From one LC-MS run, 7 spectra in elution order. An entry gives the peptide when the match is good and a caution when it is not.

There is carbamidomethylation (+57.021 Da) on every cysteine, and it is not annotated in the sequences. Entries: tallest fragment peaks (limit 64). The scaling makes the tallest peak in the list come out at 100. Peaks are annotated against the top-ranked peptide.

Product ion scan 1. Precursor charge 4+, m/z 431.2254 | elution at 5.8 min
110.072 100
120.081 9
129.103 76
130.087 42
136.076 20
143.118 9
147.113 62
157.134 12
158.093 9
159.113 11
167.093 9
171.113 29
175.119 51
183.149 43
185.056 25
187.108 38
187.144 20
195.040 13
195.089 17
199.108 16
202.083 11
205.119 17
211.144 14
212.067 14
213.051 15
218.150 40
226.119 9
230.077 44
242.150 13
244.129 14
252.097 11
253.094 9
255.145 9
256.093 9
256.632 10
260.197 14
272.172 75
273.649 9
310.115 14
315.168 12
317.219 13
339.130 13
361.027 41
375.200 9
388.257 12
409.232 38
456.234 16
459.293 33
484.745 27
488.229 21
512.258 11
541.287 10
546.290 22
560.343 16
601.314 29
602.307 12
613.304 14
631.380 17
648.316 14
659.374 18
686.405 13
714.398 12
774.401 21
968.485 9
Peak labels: 110.07 = imm. H; 272.17 = y2; 175.12 = y1; 409.23 = y3; 171.11 = a2; 484.75 = y8 2+; 546.29 = y4; 774.40 = y6; 659.37 = y5; 205.12 = y3 2+; 456.23 = y7 2+; 199.11 = b2; 310.12 = int(GHD); 315.17 = int(GSLG); 541.29 = y9 2+; 158.09 = y1-NH3; 255.15 = y2-NH3; 273.65 = y4 2+; 968.49 = y8
Possible identities:
#1 TPIANGSLGHDIHHPR [99%]
Chemical formula: C74H116N26O22
Explained intensity: 36%
Cleavage: one end was not made by the enzyme

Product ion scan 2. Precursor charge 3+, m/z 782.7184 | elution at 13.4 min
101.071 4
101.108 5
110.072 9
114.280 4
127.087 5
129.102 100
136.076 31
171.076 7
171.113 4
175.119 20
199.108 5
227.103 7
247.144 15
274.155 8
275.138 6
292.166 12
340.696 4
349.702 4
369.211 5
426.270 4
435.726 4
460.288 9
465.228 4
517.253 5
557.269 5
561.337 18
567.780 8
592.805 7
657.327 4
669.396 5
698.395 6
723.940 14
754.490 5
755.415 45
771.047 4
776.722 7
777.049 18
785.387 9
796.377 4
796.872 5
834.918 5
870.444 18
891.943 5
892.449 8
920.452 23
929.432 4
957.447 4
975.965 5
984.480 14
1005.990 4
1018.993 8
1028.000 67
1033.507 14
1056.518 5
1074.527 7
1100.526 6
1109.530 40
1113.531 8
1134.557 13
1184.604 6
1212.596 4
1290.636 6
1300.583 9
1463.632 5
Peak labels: no ion series assigned
Possible identities: no peptide assigned

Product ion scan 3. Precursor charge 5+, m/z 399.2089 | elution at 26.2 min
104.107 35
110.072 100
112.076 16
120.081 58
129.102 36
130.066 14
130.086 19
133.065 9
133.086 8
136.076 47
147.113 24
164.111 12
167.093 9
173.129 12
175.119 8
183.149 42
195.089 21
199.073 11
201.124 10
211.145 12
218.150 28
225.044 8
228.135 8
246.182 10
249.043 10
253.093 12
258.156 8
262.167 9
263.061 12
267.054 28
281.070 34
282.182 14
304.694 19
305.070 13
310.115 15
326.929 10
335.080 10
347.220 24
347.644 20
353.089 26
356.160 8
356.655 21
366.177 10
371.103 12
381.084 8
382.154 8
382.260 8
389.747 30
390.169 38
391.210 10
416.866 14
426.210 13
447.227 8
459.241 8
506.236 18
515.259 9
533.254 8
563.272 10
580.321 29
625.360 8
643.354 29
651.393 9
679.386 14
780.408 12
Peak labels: 110.07 = imm. H; 183.15 = a2; 129.10 = y1-H2O; 643.35 = y6; 218.15 = y2; 147.11 = y1; 130.09 = y1-NH3; 310.12 = int(GHD); 282.18 = b3; 426.21 = int(PRGD); 780.41 = y7; 211.15 = b2; 201.12 = y2-NH3; 366.18 = int(HDI); 167.09 = y3 2+; 459.24 = y8 2+; 447.23 = y12 3+
Possible identities:
#1 PIANGSLGHDIHHPRGDAK [99%]
Chemical formula: C85H134N30O26
Explained intensity: 33%
Cleavage: one end was not made by the enzyme

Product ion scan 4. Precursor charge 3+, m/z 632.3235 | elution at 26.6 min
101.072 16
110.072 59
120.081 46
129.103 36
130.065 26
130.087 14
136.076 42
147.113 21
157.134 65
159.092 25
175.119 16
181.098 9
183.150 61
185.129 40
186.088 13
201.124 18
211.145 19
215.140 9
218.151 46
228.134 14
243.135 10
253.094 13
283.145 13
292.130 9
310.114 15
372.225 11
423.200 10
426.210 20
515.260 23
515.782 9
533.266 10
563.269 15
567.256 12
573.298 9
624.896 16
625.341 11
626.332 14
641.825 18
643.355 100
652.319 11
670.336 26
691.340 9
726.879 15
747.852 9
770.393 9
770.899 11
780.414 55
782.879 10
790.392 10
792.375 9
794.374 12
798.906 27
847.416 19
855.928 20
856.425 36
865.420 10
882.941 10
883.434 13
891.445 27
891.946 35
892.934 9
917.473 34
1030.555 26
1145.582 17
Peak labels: 643.36 = y6; 157.13 = a2; 110.07 = imm. H; 780.41 = y7; 218.15 = y2; 185.13 = b2; 856.43 = y16 2+ isotope; 129.10 = y1-H2O; 891.95 = y17 2+ isotope; 917.47 = y8; 798.91 = y15 2+; 891.45 = y17 2+; 670.34 = y12 2+; 1030.56 = y9; 147.11 = y1; 855.93 = y16 2+; 426.21 = int(PRGD); 847.42 = b9-H2O; 641.83 = y11 2+; 201.12 = y2-NH3; 1145.58 = y10; 310.11 = int(GHD); 726.88 = y13 2+; 130.09 = y1-NH3; 253.09 = int(HD); 186.09 = int(AN); 625.34 = y6-H2O; 770.90 = y14 2+ isotope; 423.20 = int(LGHD); 790.39 = y15-NH3 2+; 865.42 = b9; 770.39 = y14 2+; 515.78 = y9 2+; 573.30 = y10 2+
Possible identities:
#1 IANGSLGHDIHHPRGDAK [99%]
Chemical formula: C80H127N29O25
Explained intensity: 64%
Cleavage: one end was not made by the enzyme

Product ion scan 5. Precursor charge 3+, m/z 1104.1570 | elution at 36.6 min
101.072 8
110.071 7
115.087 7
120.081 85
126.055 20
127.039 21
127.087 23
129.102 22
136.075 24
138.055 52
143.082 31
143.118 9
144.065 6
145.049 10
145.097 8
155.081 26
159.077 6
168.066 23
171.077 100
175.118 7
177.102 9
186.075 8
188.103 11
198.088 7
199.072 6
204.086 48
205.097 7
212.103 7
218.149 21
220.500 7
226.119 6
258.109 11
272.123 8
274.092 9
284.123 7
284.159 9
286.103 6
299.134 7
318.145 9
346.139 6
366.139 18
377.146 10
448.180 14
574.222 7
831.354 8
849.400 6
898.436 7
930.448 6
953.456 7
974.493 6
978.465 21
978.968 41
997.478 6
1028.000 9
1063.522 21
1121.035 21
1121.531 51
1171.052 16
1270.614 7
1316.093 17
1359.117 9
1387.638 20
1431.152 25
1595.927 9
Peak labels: 120.08 = imm. F; 1121.53 = y22 2+ isotope; 978.97 = y19 2+ isotope; 136.08 = imm. Y; 129.10 = y1-H2O; 218.15 = y2; 1063.52 = y21 2+; 1121.04 = y22 2+; 978.47 = y19 2+; 448.18 = b5; 377.15 = b4; 1028.00 = y20 2+; 101.07 = imm. Q; 574.22 = b7-H2O; 898.44 = y18 2+
Possible identities:
#1 DGFGASGSCEVDAVCATQSGTRAYDNATAAVAK as its M+3 isotope [50%]
#2 DGFGASGSCEVDAVCATQSGTRAYDN[+0.9840]ATAAVAK as its M+2 isotope [35%]
#3 DGFGASGSCEVDAVCATQ[+0.9840]SGTRAYDNATAAVAK as its M+2 isotope [5%]
A deamidated peptide is hard to tell from a heavier isotope of the unmodified one.

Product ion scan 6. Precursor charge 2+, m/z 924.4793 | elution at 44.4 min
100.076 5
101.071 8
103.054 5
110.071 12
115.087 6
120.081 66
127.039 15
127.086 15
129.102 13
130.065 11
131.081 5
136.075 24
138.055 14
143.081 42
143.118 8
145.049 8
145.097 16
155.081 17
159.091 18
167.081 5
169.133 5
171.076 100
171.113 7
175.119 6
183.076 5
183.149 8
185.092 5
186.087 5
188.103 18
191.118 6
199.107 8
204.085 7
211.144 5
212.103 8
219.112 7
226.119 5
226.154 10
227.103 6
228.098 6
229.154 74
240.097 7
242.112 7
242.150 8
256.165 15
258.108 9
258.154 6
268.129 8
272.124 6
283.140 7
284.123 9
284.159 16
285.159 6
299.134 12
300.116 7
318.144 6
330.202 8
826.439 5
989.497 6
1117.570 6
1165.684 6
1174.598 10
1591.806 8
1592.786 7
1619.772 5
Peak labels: 229.15 = y2; 120.08 = imm. F; 136.08 = imm. Y; 159.09 = imm. W; 1174.60 = b11; 101.07 = imm. Q; 330.20 = y3; 1117.57 = b10; 258.15 = b2; 226.12 = int(PAG); 211.14 = y2-H2O; 1619.77 = b15
Possible identities:
#1 RTPPAGVFYQGWSATPI [60%]
#2 other [40%]

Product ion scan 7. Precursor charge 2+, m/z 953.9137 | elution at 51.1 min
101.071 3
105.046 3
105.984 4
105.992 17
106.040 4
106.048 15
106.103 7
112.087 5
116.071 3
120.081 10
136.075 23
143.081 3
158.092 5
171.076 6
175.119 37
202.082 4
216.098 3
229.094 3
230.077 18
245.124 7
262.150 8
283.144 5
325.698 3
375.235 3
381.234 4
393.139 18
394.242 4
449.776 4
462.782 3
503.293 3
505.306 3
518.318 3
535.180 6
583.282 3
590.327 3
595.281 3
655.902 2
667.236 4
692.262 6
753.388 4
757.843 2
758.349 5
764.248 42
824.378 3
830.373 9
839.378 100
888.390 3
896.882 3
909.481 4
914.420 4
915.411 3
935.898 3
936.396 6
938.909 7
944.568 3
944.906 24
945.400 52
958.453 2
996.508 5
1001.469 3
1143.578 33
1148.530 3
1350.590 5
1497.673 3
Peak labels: no ion series assigned
Possible identities: no reliable match

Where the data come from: Peptides were generated by digestion with trypsin. Recorded with HCD fragmentation (instrument: Q Exactive).